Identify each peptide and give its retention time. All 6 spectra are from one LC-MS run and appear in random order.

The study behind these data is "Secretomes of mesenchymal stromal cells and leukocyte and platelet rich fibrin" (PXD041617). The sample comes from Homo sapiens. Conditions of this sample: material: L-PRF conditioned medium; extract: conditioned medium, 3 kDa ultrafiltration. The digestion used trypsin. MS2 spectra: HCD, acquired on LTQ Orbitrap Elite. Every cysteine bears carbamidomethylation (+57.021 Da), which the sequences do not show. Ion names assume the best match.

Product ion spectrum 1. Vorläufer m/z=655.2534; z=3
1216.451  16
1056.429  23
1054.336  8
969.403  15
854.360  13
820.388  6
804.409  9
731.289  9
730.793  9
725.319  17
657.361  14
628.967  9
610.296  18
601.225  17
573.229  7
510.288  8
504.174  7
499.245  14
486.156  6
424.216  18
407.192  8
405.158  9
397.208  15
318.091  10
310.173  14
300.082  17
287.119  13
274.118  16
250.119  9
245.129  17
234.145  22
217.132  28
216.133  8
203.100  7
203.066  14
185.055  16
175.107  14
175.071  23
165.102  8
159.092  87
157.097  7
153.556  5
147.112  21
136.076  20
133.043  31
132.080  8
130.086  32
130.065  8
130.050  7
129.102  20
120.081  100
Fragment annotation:
m/z 120.081: Imm-F
m/z 129.102: y1-18
m/z 130.086: y1-17
m/z 133.043: Imm-C(cam)
m/z 136.076: Imm-Y
m/z 147.112: y1
m/z 159.092: Imm-W
m/z 175.071: a2
m/z 185.055: b2-18
m/z 203.066: b2
m/z 217.132: int(PF-28)
m/z 245.129: int(PF)
m/z 300.082: b3-18
m/z 310.173: y2
m/z 318.091: b3
m/z 405.158: int(PFC)
m/z 407.192: y3-17
m/z 424.216: y3
m/z 486.156: b4-18
m/z 504.174: b4
m/z 573.229: a5
m/z 601.225: b5
m/z 610.296: y4
m/z 725.319: y5
m/z 730.793: y11(2+)
m/z 731.289: y11(2+) iso1
m/z 854.360: y6
m/z 969.403: y7
m/z 1056.429: y8
m/z 1216.451: y9
Assignment: DSDWPFCSDEDWNYK
P(correct): 99%
RT (min): 124.0

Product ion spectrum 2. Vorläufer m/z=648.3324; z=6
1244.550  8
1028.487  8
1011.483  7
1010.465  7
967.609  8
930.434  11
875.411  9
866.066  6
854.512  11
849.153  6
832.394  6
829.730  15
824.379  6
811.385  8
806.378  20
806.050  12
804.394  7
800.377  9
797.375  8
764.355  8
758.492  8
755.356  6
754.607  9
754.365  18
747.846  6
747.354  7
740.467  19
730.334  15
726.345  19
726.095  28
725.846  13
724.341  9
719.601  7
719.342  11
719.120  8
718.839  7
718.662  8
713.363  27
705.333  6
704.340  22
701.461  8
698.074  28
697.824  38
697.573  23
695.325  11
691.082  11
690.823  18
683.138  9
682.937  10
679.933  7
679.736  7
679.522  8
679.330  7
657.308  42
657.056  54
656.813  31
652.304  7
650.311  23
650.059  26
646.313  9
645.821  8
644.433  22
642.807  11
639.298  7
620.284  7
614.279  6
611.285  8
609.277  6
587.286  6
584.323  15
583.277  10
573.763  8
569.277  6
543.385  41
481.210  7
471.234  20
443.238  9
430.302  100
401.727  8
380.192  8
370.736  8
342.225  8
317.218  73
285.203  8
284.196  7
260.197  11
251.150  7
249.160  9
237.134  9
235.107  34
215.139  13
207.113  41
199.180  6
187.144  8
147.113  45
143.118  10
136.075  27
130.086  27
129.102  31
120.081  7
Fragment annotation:
m/z 120.081: Imm-F
m/z 129.102: y1-18
m/z 130.086: y1-17
m/z 136.075: Imm-Y
m/z 147.113: y1
m/z 187.144: int(TL-28)
m/z 207.113: a2
m/z 215.139: int(TL)
m/z 235.107: b2
m/z 237.134: int(VH)
m/z 251.150: int(HL)
m/z 260.197: y2
m/z 284.196: int(LLG)
m/z 317.218: y3
m/z 342.225: y7-18(2+)
m/z 370.736: y8-18(2+)
m/z 380.192: int(HLE)
m/z 430.302: y4
m/z 443.238: a4
m/z 471.234: b4
m/z 543.385: y5
m/z 583.277: b10(2+)
m/z 584.323: b5
m/z 620.284: b16(3+)
m/z 644.433: y6
m/z 701.461: y7
m/z 704.340: b12(2+)
m/z 713.363: b6
m/z 730.334: b19(3+)
m/z 740.467: y8-18
m/z 806.050: b21(3+)
m/z 806.378: b21(3+) iso1
m/z 829.730: b22(3+)
m/z 854.512: y9-18
m/z 875.411: b23(3+)
m/z 1010.465: b9-18
m/z 1028.487: b9
Assignment: SFVHLEPMSHELPCGHTQTVQAHYILNGGTLLGLK
P(correct): 99%
RT (min): 98.2

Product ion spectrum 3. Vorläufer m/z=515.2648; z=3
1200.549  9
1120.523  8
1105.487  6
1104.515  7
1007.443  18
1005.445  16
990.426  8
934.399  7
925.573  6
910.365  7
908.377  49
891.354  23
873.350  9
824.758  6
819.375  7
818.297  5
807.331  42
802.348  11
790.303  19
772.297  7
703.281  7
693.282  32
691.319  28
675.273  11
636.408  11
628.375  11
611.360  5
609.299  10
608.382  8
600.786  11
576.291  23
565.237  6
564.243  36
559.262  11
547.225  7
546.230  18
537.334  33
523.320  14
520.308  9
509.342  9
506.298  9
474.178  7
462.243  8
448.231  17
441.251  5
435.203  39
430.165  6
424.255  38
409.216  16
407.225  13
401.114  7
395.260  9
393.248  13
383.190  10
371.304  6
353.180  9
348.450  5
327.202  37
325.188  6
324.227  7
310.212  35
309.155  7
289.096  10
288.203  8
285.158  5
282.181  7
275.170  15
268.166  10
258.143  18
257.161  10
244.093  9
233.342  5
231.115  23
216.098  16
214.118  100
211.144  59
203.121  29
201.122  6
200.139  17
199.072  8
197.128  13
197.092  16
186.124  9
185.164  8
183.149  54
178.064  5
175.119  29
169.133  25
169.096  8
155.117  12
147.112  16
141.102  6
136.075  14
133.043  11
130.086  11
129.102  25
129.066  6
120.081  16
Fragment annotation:
m/z 129.102: y1-18
m/z 130.086: y1-17
m/z 133.043: Imm-C(cam)
m/z 147.112: y1
m/z 183.149: int(IP-28)
m/z 186.124: a2
m/z 197.092: b2-17
m/z 201.122: int(VT)
m/z 211.144: int(IP)
m/z 214.118: b2
m/z 216.098: int(TN)
m/z 244.093: int(NE)
m/z 257.161: y2-18
m/z 258.143: y2-17
m/z 275.170: y2
m/z 289.096: int(CQ)
m/z 310.212: int(PLV)
m/z 324.227: int(IPL)
m/z 325.188: int(NIP)
m/z 327.202: b3
m/z 407.225: b4-17
m/z 424.255: b4
m/z 435.203: y3
m/z 509.342: a5
m/z 520.308: b5-17
m/z 537.334: b5
m/z 546.230: y4-18
m/z 564.243: y4
m/z 600.786: y10-17(2+)
m/z 609.299: y10(2+)
m/z 636.408: b6
m/z 675.273: y5-18
m/z 693.282: y5
m/z 790.303: y6-17
m/z 807.331: y6
m/z 891.354: y7-17
m/z 908.377: y7
m/z 990.426: y8-17
m/z 1007.443: y8
m/z 1120.523: y9
m/z 1200.549: y10-17
Assignment: VNIPLVTNEECQK
P(correct): 99%
RT (min): 68.2

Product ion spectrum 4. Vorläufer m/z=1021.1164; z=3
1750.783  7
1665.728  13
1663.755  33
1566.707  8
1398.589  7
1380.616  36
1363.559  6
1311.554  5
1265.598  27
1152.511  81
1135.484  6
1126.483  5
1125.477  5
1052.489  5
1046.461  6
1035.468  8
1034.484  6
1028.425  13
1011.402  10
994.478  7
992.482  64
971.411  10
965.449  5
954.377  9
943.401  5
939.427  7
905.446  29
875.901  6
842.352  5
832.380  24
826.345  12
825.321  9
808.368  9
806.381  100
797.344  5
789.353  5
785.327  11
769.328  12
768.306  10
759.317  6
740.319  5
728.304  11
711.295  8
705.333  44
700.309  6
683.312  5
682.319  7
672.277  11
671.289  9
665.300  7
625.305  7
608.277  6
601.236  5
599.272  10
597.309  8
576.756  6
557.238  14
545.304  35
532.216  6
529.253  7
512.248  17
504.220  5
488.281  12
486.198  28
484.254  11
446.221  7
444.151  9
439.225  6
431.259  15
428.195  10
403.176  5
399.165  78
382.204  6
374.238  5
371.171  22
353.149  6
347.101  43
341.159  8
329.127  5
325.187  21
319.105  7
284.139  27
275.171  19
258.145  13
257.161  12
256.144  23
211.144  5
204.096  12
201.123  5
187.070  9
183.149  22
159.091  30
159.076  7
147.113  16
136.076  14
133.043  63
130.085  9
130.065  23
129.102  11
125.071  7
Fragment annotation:
m/z 129.102: y1-18
m/z 130.085: y1-17
m/z 133.043: Imm-C(cam)
m/z 147.113: y1
m/z 159.076: a2
m/z 159.091: Imm-W
m/z 183.149: int(PI-28)
m/z 187.070: b2
m/z 201.123: int(VT)
m/z 211.144: int(PI)
m/z 256.144: int(PW-28)
m/z 257.161: y2-18
m/z 258.145: y2-17
m/z 275.171: y2
m/z 284.139: int(PW)
m/z 319.105: a3
m/z 325.187: int(PIN)
m/z 329.127: int(ACP)
m/z 341.159: int(WGP)
m/z 347.101: b3
m/z 371.171: int(CPI)
m/z 374.238: y3
m/z 399.165: int(PWD)
m/z 428.195: int(GPWS)
m/z 431.259: y4
m/z 444.151: b4
m/z 486.198: int(SPWD)
m/z 488.281: y5
m/z 512.248: int(PWDI)
m/z 545.304: y6
m/z 557.238: b5
m/z 576.756: y11(2+)
m/z 625.305: int(PINGGW)
m/z 671.289: b6
m/z 672.277: int(PWDIC)
m/z 700.309: a7
m/z 705.333: y7
m/z 728.304: b7
m/z 759.317: int(PWDICS)
m/z 768.306: b8-17
m/z 769.328: int(PWSPWD)
m/z 785.327: b8
m/z 789.353: y8-17
m/z 806.381: y8
m/z 832.380: y15(2+)
m/z 875.901: y16(2+)
m/z 905.446: y9
m/z 943.401: a9
m/z 954.377: b9-17
m/z 971.411: b9
m/z 992.482: y10
m/z 1011.402: b10-17
m/z 1028.425: b10
m/z 1125.477: b11
m/z 1126.483: b11 iso1
m/z 1135.484: y11-17
m/z 1152.511: y11
m/z 1265.598: y12
m/z 1311.554: b12
m/z 1380.616: y13
m/z 1398.589: b13
m/z 1566.707: y14
m/z 1663.755: y15
m/z 1750.783: y16
Assignment: DACPINGGWGPWSPWDICSVTCGGGVQK
P(correct): 99%
RT (min): 150.4

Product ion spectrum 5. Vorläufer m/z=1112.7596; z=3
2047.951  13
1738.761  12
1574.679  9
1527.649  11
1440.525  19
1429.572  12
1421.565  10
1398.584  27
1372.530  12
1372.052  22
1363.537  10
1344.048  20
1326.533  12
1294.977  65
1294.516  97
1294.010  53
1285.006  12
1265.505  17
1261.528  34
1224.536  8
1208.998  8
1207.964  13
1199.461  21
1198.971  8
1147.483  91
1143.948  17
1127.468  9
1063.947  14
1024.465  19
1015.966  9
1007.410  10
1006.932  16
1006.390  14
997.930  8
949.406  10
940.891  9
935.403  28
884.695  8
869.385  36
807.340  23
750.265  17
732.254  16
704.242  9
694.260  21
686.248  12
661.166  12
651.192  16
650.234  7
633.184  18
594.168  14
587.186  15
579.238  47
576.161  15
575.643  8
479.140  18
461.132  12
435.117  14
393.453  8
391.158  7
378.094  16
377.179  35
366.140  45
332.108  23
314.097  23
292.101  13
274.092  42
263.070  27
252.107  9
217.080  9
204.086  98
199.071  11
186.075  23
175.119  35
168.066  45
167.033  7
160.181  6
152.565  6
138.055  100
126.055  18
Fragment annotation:
m/z 175.119: y1
m/z 199.071: b2-18
m/z 217.080: b2
m/z 252.107: int(HN)
m/z 263.070: int(DM(ox))
m/z 314.097: b3-18
m/z 332.108: b3
m/z 377.179: y3
m/z 378.094: int(DM(ox)D)
m/z 435.117: int(DM(ox)DG)
m/z 461.132: b4-18
m/z 479.140: b4
m/z 576.161: b5-18
m/z 579.238: y5
m/z 594.168: b5
m/z 633.184: b6-18
m/z 651.192: b6
m/z 694.260: y6
m/z 732.254: b7-18
m/z 750.265: b7
m/z 807.340: y7
m/z 869.385: y15(2+)
m/z 935.403: y8
m/z 940.891: y16-17(2+)
m/z 949.406: y16(2+)
m/z 997.930: y17-17(2+)
m/z 1063.947: y18(2+)
m/z 1143.948: y19(2+)
m/z 1147.483: y10
m/z 1198.971: y20-18(2+)
m/z 1199.461: y20-17(2+)
m/z 1207.964: y20(2+)
m/z 1261.528: y11
m/z 1265.505: y21(2+)
m/z 1285.006: y22-18(2+)
m/z 1294.010: y22(2+)
m/z 1294.516: y22(2+) iso1
m/z 1363.537: y24-17(2+)
m/z 1372.052: y24(2+)
m/z 1398.584: y12
m/z 1429.572: y25(2+)
m/z 1527.649: y13
Assignment: DTDM(ox)DGVGDQCDNCPLEHNPDQLDSDSDR
P(correct): 99%
RT (min): 61.3

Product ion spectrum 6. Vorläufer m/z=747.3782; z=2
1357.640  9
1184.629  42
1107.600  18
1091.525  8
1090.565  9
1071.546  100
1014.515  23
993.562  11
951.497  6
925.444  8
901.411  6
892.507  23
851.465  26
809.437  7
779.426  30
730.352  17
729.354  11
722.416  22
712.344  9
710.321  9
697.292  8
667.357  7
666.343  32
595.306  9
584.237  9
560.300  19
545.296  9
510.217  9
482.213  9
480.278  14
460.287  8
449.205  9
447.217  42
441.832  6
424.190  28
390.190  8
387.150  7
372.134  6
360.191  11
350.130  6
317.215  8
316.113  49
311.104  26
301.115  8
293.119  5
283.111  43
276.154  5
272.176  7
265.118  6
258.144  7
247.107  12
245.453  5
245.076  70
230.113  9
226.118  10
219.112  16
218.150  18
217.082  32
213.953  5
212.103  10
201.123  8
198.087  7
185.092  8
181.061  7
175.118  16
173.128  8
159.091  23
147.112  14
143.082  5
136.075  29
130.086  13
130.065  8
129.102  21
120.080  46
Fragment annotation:
m/z 129.102: y1-18
m/z 130.086: y1-17
m/z 136.075: Imm-Y
m/z 147.112: y1
m/z 201.123: y2-17
m/z 217.082: a2
m/z 218.150: y2
m/z 245.076: b2
m/z 316.113: b3
m/z 317.215: y3
m/z 350.130: int(ADY)
m/z 387.150: b4
m/z 449.205: int(ADYV)
m/z 480.278: y4
m/z 545.296: y10-18(2+)
m/z 584.237: b6-18
m/z 595.306: y5
m/z 666.343: y6
m/z 779.426: y7
m/z 892.507: y8
m/z 993.562: y9
m/z 1090.565: y10-17
m/z 1107.600: y10
Assignment: DEAANTLIADYVAK
P(correct): 99%
Probable co-eluting peptide: M(ox)YLGYEYVTAIR, 2+, precursor 747.87. Ions: y1 175.118, b2 311.104, b3 424.190, y4 460.287, y6 722.416, y8 1014.515, y9 1071.546, y10 1184.629
RT (min): 100.2